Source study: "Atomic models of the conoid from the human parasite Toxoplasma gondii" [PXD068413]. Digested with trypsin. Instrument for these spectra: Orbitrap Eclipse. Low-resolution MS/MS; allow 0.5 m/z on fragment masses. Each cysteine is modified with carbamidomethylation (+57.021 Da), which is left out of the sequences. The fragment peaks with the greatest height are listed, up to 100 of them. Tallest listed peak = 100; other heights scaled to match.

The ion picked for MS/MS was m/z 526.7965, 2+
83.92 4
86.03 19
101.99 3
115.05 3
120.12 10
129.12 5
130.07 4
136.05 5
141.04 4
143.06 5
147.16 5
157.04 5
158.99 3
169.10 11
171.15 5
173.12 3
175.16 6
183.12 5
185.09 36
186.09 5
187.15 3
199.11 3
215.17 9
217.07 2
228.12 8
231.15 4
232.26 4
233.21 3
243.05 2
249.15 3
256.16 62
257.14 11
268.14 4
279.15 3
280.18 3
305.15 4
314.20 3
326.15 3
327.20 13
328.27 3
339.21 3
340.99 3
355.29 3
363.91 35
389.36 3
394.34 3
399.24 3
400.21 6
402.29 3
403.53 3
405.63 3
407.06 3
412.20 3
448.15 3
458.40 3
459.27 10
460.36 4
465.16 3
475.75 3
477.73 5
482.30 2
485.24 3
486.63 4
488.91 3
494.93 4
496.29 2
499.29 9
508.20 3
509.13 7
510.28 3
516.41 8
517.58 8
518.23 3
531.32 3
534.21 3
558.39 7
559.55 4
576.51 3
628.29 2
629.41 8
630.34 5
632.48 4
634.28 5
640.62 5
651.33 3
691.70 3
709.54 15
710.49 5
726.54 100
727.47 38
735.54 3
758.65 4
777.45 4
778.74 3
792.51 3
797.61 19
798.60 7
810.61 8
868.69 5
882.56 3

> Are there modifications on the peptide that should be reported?
Yes: acetylation on the N-terminus.

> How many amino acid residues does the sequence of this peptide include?
Its length is 12 residues.

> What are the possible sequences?
[+42.0106]-AAAAPAVGGGIR
ID confidence: 99%
Competing matches: nothing close

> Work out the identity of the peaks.
y1 at 175.16, b2 at 185.09, a3 at 228.12, b3 at 256.16, b4 at 327.20, y8 2+ at 363.91, y4 at 402.29, y5 at 459.27, y6 at 558.39, y7 at 629.41, b8 at 651.33, y8 at 726.54, y8 13C at 727.47, y9 at 797.61, y9 13C at 798.60